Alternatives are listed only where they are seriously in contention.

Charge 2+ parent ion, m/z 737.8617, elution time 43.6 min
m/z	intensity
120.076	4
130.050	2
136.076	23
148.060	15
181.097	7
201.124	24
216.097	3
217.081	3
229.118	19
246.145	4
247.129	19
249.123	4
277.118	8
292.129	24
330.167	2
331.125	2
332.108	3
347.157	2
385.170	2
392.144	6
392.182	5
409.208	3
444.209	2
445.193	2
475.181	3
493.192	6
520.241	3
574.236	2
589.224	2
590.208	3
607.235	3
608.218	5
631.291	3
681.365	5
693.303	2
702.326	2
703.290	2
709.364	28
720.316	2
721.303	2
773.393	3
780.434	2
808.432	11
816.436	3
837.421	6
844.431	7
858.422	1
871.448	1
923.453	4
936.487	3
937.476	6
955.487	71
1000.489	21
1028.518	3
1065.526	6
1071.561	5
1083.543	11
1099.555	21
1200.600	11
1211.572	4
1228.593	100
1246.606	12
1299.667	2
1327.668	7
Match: DIYQPRAPSAEVE
Certainty: confident, 99%
Elemental formula: C64H99N17O23; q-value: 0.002; Measured neutral mass: 1473.709 Da
Explained peaks: 130.050 y1-H2O; 136.076 imm Y; 148.060 y1; 201.124 a2; 229.118 b2; 247.129 y2; 292.129 YQ internal; 385.170 PSAE internal; 392.182 b3; 520.241 b4; 631.291 y6; 702.326 y7; 773.393 b6; 816.436 a7; 844.431 b7; 858.422 y8; 937.476 y9-H2O; 955.487 y9; 1028.518 b9; 1065.526 y10-H2O; 1071.561 a10; 1083.543 y10; 1099.555 b10; 1200.600 a11; 1211.572 b11-NH3; 1228.593 b11; 1246.606 y11; 1299.667 a12; 1327.668 b12

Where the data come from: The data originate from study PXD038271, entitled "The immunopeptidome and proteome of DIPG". Species: Homo sapiens. Cell pellets lysed in IGEPAL buffer; serial immunoaffinity capture (BB7.2 then W6/32); acid elution, 5 kDa filter, C18 desalting, iRT spike; nanoLC-MS/MS on Q Exactive Plus, DDA, HCD. The experiment did not involve protease digestion of the sample.